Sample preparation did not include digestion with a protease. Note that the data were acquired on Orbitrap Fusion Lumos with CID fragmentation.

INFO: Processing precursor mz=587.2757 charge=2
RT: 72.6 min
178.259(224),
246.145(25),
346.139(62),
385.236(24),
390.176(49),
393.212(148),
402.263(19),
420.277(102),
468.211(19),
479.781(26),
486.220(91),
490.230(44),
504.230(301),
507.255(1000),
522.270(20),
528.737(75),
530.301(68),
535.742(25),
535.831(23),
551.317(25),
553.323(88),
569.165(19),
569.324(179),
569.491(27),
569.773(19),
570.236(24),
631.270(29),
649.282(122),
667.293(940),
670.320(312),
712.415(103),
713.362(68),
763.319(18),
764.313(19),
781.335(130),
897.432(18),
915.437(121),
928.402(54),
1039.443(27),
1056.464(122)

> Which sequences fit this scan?
STSDLYNFQV
How sure: 99%
Alternatives: none

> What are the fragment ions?
507.26 y4, 667.29 b6, 670.32 y5, 504.23 b5, 393.21 y3, 781.34 b7, 1056.46 b9, 649.28 b6-H2O, 486.22 b5-H2O, 928.40 b8, 390.18 int(NFQ), 490.23 y4-NH3, 1039.44 b9-NH3, 246.15 y2, 764.31 b7-NH3, 763.32 b7-H2O